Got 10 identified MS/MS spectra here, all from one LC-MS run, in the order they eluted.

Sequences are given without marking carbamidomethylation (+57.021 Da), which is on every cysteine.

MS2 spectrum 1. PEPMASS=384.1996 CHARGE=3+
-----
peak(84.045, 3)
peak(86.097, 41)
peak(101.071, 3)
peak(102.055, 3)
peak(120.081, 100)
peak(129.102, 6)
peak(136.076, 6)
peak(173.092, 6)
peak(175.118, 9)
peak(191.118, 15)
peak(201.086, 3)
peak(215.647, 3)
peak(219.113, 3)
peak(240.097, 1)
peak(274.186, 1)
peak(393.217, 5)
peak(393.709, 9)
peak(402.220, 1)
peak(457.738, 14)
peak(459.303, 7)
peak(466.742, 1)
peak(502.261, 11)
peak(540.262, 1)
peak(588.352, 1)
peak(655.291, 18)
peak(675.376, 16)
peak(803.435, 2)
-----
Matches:
1. FAEQSEGKVR (prob. 99%)
Calculated monoisotopic mass: 1149.5778 Da | Share of listed intensity explained: 73% | Source protein: Carboxynorspermidine/carboxyspermidine decarboxylase (nspC, Q88IS0)
Fragment assignments: 84.045 [immonium E-H2O] | 101.071 [immonium Q] | 102.055 [immonium E] | 120.081 [immonium F] | 173.092 [internal AE-CO] | 175.118 [y1] | 191.118 [a2] | 201.086 [internal AE] | 219.113 [b2] | 274.186 [y2] | 393.217 [y7-H2O^2] | 393.709 [y7-NH3^2] | 402.220 [y7^2] | 457.738 [y8-H2O^2] | 459.303 [y4] | 466.742 [y8^2] | 502.261 [y9^2] | 675.376 [y6] | 803.435 [y7]

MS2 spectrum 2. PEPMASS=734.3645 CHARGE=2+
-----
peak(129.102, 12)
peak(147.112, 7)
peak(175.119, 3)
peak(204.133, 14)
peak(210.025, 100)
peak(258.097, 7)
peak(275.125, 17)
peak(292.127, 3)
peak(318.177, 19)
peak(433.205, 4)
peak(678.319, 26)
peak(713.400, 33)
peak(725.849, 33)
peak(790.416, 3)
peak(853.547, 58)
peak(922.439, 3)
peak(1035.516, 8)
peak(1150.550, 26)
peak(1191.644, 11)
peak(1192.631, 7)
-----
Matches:
1. RYTQEPFLDNGK (prob. 99%)
Calculated monoisotopic mass: 1466.7154 Da | Share of listed intensity explained: 39% | Source protein: Phosphogluconate dehydratase (edd, Q88P43)
Fragment assignments: 129.102 [y1-H2O] | 147.112 [y1] | 204.133 [y2] | 318.177 [y3] | 433.205 [y4] | 678.319 [b5] | 725.849 [parent-NH3^2] | 790.416 [y7] | 922.439 [b7] | 1035.516 [b8] | 1150.550 [b9]

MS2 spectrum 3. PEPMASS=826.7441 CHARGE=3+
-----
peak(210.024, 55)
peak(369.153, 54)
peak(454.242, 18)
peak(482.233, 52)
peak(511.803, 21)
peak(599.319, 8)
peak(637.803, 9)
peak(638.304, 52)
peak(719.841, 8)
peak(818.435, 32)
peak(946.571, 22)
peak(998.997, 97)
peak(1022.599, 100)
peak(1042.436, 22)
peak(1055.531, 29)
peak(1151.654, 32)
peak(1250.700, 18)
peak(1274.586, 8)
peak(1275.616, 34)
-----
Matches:
1. SGSHLGAANSCWVEPDKHTLALK (prob. 90%)
Calculated monoisotopic mass: 2477.2121 Da | Share of listed intensity explained: 66% | Source protein: Mannosyltransferase (PP_1780, Q88LZ6)
Fragment assignments: 369.153 [b4] | 454.242 [a5] | 482.233 [b5] | 511.803 [y9^2] | 998.997 [y18^2] | 1022.599 [y9] | 1042.436 [b11] | 1055.531 [y19^2] | 1151.654 [y10] | 1250.700 [y11]

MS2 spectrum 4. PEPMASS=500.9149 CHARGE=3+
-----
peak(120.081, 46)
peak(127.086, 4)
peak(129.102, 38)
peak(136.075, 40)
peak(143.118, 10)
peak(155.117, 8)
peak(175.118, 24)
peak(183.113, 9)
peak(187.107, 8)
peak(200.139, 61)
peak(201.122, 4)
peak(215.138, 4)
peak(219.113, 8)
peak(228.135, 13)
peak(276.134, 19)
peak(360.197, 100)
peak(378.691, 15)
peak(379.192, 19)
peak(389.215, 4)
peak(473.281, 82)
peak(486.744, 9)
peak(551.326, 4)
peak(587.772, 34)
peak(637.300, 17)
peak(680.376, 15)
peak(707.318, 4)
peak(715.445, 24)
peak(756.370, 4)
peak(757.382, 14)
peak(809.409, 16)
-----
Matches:
1. NLVSDYEETFRK (prob. 99%)
Calculated monoisotopic mass: 1499.7256 Da | Share of listed intensity explained: 45% | Source protein: Endonuclease GajA/Old nuclease/RecF-like AAA domain-containing protein (PP_5711, A0A140FWR4)
Fragment assignments: 120.081 [immonium F] | 129.102 [y1-H2O] | 136.075 [immonium Y] | 200.139 [a2] | 228.135 [b2] | 486.744 [y7^2] | 551.326 [y4] | 587.772 [y9^2] | 637.300 [y10^2] | 680.376 [y5] | 809.409 [y6]

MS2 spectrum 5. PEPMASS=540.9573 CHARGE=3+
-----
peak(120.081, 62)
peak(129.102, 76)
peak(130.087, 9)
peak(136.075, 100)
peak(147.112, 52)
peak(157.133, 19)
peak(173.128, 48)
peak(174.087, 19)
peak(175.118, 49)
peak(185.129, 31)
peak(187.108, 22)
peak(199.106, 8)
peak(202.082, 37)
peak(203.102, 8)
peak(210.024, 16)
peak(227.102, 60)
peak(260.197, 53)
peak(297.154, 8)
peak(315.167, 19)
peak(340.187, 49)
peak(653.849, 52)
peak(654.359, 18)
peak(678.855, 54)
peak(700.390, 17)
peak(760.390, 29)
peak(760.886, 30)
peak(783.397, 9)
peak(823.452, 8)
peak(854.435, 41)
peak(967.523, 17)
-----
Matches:
1. NSLPEILAAHEADLK (prob. 99%)
Calculated monoisotopic mass: 1619.8519 Da | Share of listed intensity explained: 43% | Source protein: LysR family transcriptional regulator (PP_1262, Q88NF0)
Fragment assignments: 129.102 [y1-H2O] | 130.087 [y1-NH3] | 147.112 [y1] | 174.087 [a2] | 202.082 [b2] | 260.197 [y2] | 297.154 [b3-H2O] | 315.167 [b3] | 340.187 [internal LPE] | 653.849 [y12^2] | 783.397 [y7] | 854.435 [y8] | 967.523 [y9]

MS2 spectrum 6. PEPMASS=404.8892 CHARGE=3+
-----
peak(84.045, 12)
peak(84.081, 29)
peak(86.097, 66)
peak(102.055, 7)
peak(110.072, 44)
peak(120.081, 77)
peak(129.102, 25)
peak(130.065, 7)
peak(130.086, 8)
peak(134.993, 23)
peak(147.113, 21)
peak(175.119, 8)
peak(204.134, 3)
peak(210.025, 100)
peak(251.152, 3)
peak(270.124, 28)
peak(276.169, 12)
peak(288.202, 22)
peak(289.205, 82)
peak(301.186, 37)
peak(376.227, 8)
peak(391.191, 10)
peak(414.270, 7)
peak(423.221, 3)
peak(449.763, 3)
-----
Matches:
1. QWFSLHLPGK (prob. 99%)
Calculated monoisotopic mass: 1211.6451 Da | Share of listed intensity explained: 57% | Source protein: tRNA pseudouridine synthase D (truD, Q88MF2)
Fragment assignments: 84.045 [immonium Q-NH3] | 84.081 [immonium K-NH3] | 86.097 [immonium L/I] | 110.072 [immonium H] | 120.081 [immonium F] | 129.102 [y1-H2O] | 130.086 [y1-NH3] | 147.113 [y1] | 204.134 [y2] | 251.152 [y7^3] | 276.169 [y5^2] | 301.186 [y3] | 376.227 [y7^2] | 391.191 [b6-H2O^2] | 414.270 [y4] | 449.763 [y8^2]

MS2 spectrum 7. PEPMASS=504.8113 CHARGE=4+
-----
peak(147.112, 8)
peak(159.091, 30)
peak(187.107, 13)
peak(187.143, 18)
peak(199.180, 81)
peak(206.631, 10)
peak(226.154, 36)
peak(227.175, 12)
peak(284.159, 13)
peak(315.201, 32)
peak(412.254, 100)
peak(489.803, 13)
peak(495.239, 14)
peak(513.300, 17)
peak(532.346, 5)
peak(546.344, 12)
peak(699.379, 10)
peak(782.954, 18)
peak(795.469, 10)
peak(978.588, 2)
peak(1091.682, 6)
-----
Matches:
1. LIPKPLSIKDVIWTPPAK (prob. 90%)
Calculated monoisotopic mass: 2015.2183 Da | Share of listed intensity explained: 78% | Source protein: Putative aliphatic sulfonates-binding protein (ssuA, Q88R96)
Fragment assignments: 147.112 [y1] | 159.091 [immonium W] | 199.180 [a2] | 206.631 [y4^2] | 226.154 [internal PK] | 227.175 [b2] | 315.201 [y3] | 412.254 [y4] | 513.300 [y5] | 532.346 [b5-NH3] | 699.379 [y6] | 782.954 [y14^2]

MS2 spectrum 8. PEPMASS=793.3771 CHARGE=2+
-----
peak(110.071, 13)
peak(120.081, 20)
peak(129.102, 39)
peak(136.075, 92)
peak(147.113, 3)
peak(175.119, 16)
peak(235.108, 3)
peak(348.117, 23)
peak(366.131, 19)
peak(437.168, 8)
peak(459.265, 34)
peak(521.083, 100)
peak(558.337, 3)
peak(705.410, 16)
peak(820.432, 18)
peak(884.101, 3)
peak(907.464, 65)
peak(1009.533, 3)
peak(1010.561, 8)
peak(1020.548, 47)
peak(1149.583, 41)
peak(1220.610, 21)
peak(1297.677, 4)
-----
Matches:
1. DSYAELSDFVGQVR (prob. 99%)
Calculated monoisotopic mass: 1584.7420 Da | Share of listed intensity explained: 71% | Source protein: tRNA-dihydrouridine(20/20a) synthase (dusA, Q88KX0)
Fragment assignments: 120.081 [immonium F] | 136.075 [immonium Y] | 175.119 [y1] | 235.108 [internal YA] | 348.117 [b3-H2O] | 366.131 [b3] | 437.168 [b4] | 459.265 [y4] | 558.337 [y5] | 705.410 [y6] | 820.432 [y7] | 907.464 [y8] | 1020.548 [y9] | 1149.583 [y10] | 1220.610 [y11]

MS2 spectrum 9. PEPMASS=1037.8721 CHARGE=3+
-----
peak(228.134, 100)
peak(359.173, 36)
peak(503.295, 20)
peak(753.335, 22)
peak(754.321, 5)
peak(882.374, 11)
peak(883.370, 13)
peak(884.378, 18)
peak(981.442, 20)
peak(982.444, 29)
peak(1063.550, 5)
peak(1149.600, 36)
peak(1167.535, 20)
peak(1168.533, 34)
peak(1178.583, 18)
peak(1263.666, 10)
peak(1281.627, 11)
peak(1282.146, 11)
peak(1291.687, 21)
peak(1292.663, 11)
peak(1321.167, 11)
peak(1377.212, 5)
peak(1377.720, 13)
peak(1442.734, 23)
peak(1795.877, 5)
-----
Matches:
1. VQMIDNLPAVHVNEFIIDEQGFVGWIK (prob. 90%)
Calculated monoisotopic mass: 3110.5899 Da | Share of listed intensity explained: 51% | Source protein: PhoH family protein (PP_1291, Q88NC1)
Fragment assignments: 228.134 [b2] | 359.173 [b3] | 503.295 [y4] | 1063.550 [y9] | 1149.600 [y20^2] | 1178.583 [y10] | 1377.212 [y24^2] | 1377.720 [y24^2 iso1] | 1442.734 [y25^2]

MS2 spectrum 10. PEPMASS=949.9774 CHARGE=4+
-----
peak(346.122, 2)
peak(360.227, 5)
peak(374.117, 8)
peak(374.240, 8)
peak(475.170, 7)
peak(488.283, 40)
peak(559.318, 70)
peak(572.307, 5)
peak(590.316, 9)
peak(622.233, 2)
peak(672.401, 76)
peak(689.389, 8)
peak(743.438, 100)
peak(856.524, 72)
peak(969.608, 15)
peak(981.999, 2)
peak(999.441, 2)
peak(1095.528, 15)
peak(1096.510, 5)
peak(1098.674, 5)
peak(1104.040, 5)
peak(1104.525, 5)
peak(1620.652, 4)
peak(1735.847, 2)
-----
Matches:
1. VFLTEVYNEIGGRQENLDEFTDEEILALANNLK (prob. 90%)
Calculated monoisotopic mass: 3795.8843 Da | Share of listed intensity explained: 95% | Source protein: DNA-directed RNA polymerase subunit beta (rpoB, Q88QP2)
Fragment assignments: 346.122 [internal TDE] | 360.227 [b3] | 374.117 [internal DEE] | 374.240 [y3] | 475.170 [internal TDEE] | 488.283 [y4] | 559.318 [y5] | 572.307 [b5-H2O] | 590.316 [b5] | 672.401 [y6] | 689.389 [b6] | 743.438 [y7] | 856.524 [y8] | 969.608 [y9] | 981.999 [b17^2] | 1095.528 [b9] | 1104.040 [b19^2] | 1735.847 [b15]

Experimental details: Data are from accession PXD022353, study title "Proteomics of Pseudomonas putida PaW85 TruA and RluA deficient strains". Origin (species): Pseudomonas putida KT2440. Sample details: strain: PaW85 (KT2440 isogenic); material: whole cells; genotype: rluA deletion; medium: M9 glucose + casamino acids; time: mid-log phase. Protease: trypsin. Data acquired on LTQ Orbitrap XL.